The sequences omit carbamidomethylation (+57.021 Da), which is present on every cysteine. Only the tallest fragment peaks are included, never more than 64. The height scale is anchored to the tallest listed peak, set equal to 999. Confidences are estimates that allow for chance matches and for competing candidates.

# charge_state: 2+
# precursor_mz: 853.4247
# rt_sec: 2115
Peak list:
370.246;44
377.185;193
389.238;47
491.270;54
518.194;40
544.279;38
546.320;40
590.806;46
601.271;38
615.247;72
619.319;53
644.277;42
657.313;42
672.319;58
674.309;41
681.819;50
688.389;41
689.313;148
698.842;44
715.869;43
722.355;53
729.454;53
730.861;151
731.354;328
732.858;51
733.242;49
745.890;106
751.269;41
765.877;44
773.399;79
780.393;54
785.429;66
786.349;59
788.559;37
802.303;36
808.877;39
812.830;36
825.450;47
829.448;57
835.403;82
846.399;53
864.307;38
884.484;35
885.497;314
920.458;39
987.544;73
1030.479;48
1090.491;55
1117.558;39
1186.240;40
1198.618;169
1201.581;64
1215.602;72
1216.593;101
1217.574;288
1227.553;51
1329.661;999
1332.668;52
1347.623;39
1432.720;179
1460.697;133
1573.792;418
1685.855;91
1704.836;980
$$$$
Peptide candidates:
1. KIMDAGGLVSDEIMIN - 50%
Neutral mass: 1704.835 Da
Peak identities: 377.185 is y3, 544.279 is b11^2, 619.319 is y5, 722.355 is b14-NH3^2, 730.861 is b14^2, 885.497 is b9, 1201.581 is y12-NH3, 1216.593 is b12, 1329.661 is b13, 1432.720 is a14, 1460.697 is b14, 1573.792 is b15

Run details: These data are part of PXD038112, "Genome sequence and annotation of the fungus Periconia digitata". Origin (species): Periconia digitata. Proteolytic enzyme: trypsin. The data come from timsTOF Pro.